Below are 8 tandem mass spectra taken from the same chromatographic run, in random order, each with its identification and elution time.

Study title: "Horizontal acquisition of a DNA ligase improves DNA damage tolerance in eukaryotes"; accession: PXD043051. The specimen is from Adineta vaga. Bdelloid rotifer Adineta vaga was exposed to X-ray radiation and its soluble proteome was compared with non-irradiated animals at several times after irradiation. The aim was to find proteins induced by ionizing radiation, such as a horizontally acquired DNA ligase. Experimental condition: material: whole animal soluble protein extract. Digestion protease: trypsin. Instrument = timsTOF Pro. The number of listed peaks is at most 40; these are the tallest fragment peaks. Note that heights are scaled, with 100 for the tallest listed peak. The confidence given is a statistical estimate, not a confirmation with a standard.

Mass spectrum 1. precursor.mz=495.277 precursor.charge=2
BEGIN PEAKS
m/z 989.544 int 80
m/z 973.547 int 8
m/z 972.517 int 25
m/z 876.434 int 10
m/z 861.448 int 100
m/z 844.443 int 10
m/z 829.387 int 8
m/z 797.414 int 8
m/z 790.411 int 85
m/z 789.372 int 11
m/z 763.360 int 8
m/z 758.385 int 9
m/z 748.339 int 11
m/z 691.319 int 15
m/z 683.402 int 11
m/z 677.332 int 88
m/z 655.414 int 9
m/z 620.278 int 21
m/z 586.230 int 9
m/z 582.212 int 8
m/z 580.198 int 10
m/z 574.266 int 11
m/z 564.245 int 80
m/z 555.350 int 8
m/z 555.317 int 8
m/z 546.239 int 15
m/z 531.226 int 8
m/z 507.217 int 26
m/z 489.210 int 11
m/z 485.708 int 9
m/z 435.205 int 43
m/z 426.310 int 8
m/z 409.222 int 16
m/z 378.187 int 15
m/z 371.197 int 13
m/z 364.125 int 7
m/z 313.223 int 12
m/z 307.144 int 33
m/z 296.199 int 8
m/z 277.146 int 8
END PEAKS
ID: KAIIEGAC(+57.02)K
Confidence in the match: 99%
Peaks accounted for:
296.199  b3-NH3+
307.144  y2+
313.223  b3+
378.187  y3+
426.310  b4+
435.205  y4+
546.239  y5-H2O+
555.350  b5+
564.245  y5+
655.414  a7+
677.332  y6+
683.402  b7+
790.411  y7+
861.448  y8+
989.544  precursor+
RT (min): 6.1

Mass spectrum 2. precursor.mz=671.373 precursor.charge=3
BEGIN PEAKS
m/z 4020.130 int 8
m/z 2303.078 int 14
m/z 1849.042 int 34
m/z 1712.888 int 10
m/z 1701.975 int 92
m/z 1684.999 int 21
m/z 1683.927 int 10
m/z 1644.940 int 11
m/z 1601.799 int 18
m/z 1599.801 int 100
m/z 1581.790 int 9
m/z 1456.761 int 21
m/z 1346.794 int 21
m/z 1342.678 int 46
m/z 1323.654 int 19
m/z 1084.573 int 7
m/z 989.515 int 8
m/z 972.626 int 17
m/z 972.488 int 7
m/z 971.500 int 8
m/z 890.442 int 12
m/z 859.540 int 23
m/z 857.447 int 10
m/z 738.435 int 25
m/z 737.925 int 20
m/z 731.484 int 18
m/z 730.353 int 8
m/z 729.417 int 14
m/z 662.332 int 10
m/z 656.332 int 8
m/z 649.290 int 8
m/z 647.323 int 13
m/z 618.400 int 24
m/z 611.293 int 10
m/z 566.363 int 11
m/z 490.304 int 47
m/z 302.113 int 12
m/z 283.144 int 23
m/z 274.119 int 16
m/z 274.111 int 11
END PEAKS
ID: YFGGIQTC(+57.02)LLQLKPVFK
Confidence in the match: 99%
Peaks accounted for:
283.144  a2+
490.304  y4+
618.400  y5+
729.417  y12-NH3++
731.484  y6+
737.925  y12++
859.540  y7+
972.626  y8+
1346.794  y11+
1644.940  y14+
1701.975  y15+
1849.042  y16+
RT (min): 79.8

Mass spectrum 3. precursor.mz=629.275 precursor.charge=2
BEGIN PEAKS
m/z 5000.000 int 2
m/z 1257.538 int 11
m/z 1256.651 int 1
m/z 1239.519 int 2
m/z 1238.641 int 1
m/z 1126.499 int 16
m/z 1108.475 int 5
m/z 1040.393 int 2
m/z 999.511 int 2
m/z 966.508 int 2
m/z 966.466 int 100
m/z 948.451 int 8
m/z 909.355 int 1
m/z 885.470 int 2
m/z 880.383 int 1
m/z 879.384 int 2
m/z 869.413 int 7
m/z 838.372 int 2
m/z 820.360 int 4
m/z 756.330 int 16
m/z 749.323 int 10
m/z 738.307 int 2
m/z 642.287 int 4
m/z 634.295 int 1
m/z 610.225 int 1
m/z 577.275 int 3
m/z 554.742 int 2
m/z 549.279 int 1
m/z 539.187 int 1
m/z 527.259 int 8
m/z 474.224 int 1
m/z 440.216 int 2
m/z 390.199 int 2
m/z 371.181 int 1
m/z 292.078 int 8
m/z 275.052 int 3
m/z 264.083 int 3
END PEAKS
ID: MC(+57.02)PINDHGDAK
Confidence in the match: 99%
Peaks accounted for:
264.083  a2+
292.078  b2+
390.199  y4+
440.216  int PIND
527.259  y5+
554.742  y10-H2O++
577.275  int PINDH
634.295  int PINDHG
642.287  y6+
756.330  y7+
869.413  y8+
948.451  y9-H2O+
966.466  y9+
1040.393  b9+
1126.499  y10+
1257.538  precursor+
RT (min): 8.5

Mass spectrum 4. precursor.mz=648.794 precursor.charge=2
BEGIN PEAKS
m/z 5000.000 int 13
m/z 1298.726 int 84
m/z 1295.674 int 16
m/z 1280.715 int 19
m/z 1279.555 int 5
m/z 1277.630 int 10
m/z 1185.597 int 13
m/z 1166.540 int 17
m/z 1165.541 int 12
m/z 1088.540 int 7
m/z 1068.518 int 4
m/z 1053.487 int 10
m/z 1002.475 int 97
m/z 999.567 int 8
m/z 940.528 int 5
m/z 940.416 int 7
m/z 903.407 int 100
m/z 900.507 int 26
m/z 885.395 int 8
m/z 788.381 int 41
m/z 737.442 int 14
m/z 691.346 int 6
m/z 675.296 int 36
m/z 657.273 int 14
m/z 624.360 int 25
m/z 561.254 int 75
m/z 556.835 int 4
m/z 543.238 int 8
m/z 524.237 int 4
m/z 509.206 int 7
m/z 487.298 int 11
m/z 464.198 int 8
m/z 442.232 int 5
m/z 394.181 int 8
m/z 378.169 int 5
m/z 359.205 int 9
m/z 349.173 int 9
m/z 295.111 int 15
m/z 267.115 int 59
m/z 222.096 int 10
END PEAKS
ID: MYVDLNPDSDK
Confidence in the match: 99%
Peaks accounted for:
267.115  a2+
295.111  b2+
349.173  y3+
378.169  int YVD
394.181  b3+
442.232  int VDLN
464.198  y4+
509.206  b4+
543.238  y5-H2O+
561.254  y5+
675.296  y6+
788.381  y7+
885.395  y8-H2O+
903.407  y8+
1002.475  y9+
1165.541  y10+
RT (min): 42.8

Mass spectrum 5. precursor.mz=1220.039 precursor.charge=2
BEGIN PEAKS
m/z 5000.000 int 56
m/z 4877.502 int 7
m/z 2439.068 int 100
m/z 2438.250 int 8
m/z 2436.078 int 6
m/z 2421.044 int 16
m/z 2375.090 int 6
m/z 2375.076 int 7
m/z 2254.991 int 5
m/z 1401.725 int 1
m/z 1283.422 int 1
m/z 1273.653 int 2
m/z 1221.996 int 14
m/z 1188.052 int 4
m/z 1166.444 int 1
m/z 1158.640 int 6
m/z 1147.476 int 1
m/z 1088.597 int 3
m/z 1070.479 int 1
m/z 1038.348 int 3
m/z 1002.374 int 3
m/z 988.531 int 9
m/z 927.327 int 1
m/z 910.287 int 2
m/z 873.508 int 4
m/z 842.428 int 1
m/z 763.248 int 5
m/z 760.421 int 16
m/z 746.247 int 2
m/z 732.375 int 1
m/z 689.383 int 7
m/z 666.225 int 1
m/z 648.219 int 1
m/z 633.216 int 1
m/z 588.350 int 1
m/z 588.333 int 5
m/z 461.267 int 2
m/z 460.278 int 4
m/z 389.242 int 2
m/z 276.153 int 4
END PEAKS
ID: NADMSEDM(+15.99)QQDAVDIATQALEK
Confidence in the match: 95%
Peaks accounted for:
276.153  y2+
389.242  y3+
460.278  y4+
588.333  y5+
648.219  b6+
689.383  y6+
760.421  y7+
763.248  b7+
873.508  y8+
910.287  b8+
988.531  y9+
1038.348  b9+
1158.640  y11+
1273.653  y12+
1401.725  y13+
2439.068  precursor+
RT (min): 69.2

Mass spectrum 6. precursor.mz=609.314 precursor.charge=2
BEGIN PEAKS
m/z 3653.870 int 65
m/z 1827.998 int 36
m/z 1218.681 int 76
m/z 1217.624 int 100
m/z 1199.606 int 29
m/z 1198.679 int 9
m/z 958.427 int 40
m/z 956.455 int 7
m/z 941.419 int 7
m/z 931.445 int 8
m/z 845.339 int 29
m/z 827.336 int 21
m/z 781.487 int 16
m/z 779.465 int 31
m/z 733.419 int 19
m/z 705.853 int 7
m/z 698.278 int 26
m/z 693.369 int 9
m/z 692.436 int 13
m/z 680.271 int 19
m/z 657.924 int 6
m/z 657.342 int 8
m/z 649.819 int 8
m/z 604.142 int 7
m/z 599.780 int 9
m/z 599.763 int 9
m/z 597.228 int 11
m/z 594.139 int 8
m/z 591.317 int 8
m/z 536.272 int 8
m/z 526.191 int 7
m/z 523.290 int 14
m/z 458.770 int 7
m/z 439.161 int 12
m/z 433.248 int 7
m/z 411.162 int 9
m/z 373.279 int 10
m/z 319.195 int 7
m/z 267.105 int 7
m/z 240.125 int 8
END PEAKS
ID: GDEHSATFLIK
Confidence in the match: 99%
Peaks accounted for:
373.279  y3+
411.162  a4+
433.248  int ATFL
439.161  b4+
458.770  y8++
523.290  y9++
526.191  b5+
597.228  b6+
680.271  b7-H2O+
692.436  y6+
698.278  b7+
779.465  y7+
827.336  b8-H2O+
845.339  b8+
958.427  b9+
1217.624  precursor+
RT (min): 31.4

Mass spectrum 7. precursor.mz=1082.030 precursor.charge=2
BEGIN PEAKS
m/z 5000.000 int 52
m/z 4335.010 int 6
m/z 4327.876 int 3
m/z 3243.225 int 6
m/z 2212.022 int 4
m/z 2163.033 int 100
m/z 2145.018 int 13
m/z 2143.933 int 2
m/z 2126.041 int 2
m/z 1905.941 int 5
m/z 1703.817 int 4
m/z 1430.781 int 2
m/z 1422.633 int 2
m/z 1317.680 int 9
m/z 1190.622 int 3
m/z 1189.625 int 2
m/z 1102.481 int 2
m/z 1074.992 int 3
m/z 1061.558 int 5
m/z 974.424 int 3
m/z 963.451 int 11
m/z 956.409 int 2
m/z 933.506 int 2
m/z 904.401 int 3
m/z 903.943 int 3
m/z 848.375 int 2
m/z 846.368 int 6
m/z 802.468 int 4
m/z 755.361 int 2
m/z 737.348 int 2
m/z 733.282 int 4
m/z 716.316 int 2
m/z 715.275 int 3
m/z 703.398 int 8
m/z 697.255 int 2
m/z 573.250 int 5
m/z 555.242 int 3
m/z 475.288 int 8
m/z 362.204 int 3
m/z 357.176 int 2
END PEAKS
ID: EQVDTC(+57.02)LGAQQMVDILTNK
Confidence in the match: 99%
Peaks accounted for:
357.176  b3+
362.204  y3+
475.288  y4+
555.242  b5-H2O+
573.250  b5+
703.398  y6+
715.275  b6-H2O+
733.282  b6+
802.468  y7+
846.368  b7+
903.943  y16++
933.506  y8+
956.409  b9-H2O+
974.424  b9+
1061.558  y9+
1102.481  b10+
1189.625  y10+
1190.622  y10+ M+1
1317.680  y12+
1430.781  y13+
1905.941  y17+
2163.033  precursor+
RT (min): 78.7

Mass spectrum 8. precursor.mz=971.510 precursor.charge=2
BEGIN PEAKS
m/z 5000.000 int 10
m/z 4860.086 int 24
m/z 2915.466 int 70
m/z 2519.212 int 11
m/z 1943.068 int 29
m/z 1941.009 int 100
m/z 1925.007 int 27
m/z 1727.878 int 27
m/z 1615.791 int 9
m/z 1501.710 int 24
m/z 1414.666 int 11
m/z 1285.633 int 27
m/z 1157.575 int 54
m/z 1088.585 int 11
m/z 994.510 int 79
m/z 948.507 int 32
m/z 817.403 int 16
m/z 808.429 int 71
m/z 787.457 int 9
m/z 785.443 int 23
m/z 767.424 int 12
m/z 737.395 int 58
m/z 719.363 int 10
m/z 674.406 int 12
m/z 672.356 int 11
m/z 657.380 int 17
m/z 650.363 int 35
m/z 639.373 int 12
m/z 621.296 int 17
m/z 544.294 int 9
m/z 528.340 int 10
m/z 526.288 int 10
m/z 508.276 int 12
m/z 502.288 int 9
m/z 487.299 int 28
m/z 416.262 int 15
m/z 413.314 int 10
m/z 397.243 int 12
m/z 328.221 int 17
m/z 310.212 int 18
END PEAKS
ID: ITLLSEQYWASYALQR
Confidence in the match: 99%
Peaks accounted for:
310.212  b3-H2O+
328.221  b3+
416.262  y3+
487.299  y4+
528.340  b5+
639.373  b6-H2O+
650.363  y5+
657.380  b6+
737.395  y6+
767.424  b7-H2O+
785.443  b7+
808.429  y7+
948.507  b8+
994.510  y8+
1157.575  y9+
1285.633  y10+
1414.666  y11+
1501.710  y12+
1727.878  y14+
RT (min): 83.5